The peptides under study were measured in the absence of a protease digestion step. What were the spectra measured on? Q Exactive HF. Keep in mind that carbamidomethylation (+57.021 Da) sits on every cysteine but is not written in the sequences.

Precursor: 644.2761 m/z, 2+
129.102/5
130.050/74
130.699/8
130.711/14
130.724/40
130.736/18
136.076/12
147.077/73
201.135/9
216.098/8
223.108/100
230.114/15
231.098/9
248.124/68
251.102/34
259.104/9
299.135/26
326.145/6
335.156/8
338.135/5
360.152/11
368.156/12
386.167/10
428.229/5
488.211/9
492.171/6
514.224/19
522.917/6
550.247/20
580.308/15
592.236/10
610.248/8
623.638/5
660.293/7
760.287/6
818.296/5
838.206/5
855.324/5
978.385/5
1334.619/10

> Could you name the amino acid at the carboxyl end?
Q (glutamine).

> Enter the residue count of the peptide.
A total of 13 residues.

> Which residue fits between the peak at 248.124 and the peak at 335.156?
Observed difference: 87.032. Matching residue: serine (S). Residue mass: 87.032.

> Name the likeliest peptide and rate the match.
SYSGNTQGGTSTQ (0.99)

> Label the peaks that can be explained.
147.08 → y1
248.12 → y2
335.16 → y3
550.25 → y6
251.10 → b2
338.14 → b3
610.25 → b6
130.05 → y1-NH3
230.11 → y2-H2O
231.10 → y2-NH3
660.29 → y7-H2O
492.17 → b5-NH3
592.24 → b6-H2O
223.11 → a2
216.10 → internal-NT
259.10 → internal-SGN
360.15 → internal-SGNT
136.08 → imm(Y)

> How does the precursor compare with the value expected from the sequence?
m/z (calc) = 644.2760; error = +0.1 ppm.

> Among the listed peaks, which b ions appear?
b2, b3 and b6.

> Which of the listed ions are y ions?
y1, y2, y3 and y6.

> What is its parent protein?
Heterogeneous nuclear ribonucleoprotein U-like protein 1 (HNRNPUL1, Q9BUJ2), residues 844 to 856.